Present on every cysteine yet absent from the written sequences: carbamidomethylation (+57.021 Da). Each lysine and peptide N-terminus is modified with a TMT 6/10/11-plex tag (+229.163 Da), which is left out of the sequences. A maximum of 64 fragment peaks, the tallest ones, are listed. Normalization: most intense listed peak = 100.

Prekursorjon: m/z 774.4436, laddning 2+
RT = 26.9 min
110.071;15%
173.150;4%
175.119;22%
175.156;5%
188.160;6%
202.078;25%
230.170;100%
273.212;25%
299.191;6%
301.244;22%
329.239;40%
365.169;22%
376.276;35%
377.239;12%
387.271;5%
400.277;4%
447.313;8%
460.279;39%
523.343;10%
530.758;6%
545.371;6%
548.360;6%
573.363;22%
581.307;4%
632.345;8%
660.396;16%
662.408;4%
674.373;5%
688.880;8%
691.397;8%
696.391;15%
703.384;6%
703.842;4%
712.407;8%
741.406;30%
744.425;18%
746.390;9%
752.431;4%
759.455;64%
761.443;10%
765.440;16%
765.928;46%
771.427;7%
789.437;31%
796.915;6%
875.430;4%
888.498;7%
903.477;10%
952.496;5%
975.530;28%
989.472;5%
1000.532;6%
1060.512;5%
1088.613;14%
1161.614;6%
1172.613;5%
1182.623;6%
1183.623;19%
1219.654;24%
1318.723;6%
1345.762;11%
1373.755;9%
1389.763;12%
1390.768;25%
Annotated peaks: 376.276: y1 +K, 447.313: y2 +A, 548.360: y3 +T, 662.408: y4 +N, 759.455: y5 +P, 888.498: y6 +E, 975.530: y7 +S, 1088.613: y8 +I, 1219.654: y9 +M, 329.239: b1 +V, 460.279: b2 +M, 573.363: b3 +I, 660.396: b4 +S, 789.437: b5 +E, 1000.532: b7 +PN, 1172.613: b9 +TA, 771.427: b5-H2O, 301.244: a1, 545.371: a3, 761.443: a5, 765.440: prec-H2O(2+), 765.928: prec-NH3(2+), 230.170: intact tag
Peptide: VMISEPNTAK (0.99)
Chemical formula: C62[13C]8H120N14[15N]2O20S
Monoisotopic mass: 1546.8795 Da
Error: -4.4 ppm
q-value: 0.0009
Source protein: PASTA domain-containing protein (EU348_19605, A0A411DSC3)
Protein positions: 545-554
Neutral mass: 1546.873 Da
Specificity: one end was not made by the enzyme
Order taken from the database: none

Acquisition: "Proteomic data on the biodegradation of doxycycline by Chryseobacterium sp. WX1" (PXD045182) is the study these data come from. The sample is from Chryseobacterium sp. P567. Digestion: trypsin. Which instrument and fragmentation? Orbitrap Exploris 480 and HCD.